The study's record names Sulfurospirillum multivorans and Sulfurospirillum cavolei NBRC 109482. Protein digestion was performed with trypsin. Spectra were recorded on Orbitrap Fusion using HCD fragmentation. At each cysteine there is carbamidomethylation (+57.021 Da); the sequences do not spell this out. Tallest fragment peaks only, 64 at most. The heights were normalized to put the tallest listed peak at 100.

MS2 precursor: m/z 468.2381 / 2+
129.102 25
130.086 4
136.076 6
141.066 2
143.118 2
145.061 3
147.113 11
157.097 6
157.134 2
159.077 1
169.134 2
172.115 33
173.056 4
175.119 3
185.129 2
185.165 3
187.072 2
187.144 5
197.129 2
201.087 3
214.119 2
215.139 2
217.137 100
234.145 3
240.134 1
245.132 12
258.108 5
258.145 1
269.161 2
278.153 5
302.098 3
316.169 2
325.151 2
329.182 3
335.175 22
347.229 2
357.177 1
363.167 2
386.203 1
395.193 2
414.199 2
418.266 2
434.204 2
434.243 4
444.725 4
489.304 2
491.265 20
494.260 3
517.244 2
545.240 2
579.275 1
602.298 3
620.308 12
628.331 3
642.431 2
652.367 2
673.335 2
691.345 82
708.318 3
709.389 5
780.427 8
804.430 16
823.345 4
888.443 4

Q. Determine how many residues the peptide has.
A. 9 amino acid residues.

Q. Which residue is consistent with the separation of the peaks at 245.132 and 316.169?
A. Gap: 71.037 | Match: alanine (A) | Residue mass: 71.037

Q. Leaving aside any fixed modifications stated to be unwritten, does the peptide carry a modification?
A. No reportable modification.

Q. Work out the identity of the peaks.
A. 147.113 [y1 +K]; 278.153 [y2 +M]; 335.175 [y3 +G]; 434.243 [y4 +V]; 491.265 [y5 +G]; 620.308 [y6 +E]; 691.345 [y7 +A]; 804.430 [y8 +I]; 245.132 [b2 +MI]; 316.169 [b3 +A]; 129.102 [y1-H2O]; 130.086 [y1-NH3]; 602.298 [y6-H2O]; 673.335 [y7-H2O]; 217.137 [a2]; 157.097 [internal GV]; 157.134 [internal IA-CO]; 159.077 [internal EG-CO]; 185.129 [internal IA]; 187.072 [internal EG]; 201.087 [internal AE]; 214.119 [internal GVG]; 258.108 [internal AEG]; 357.177 [internal AEGV]

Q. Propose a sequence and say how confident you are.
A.
1. MIAEGVGMK: 0.99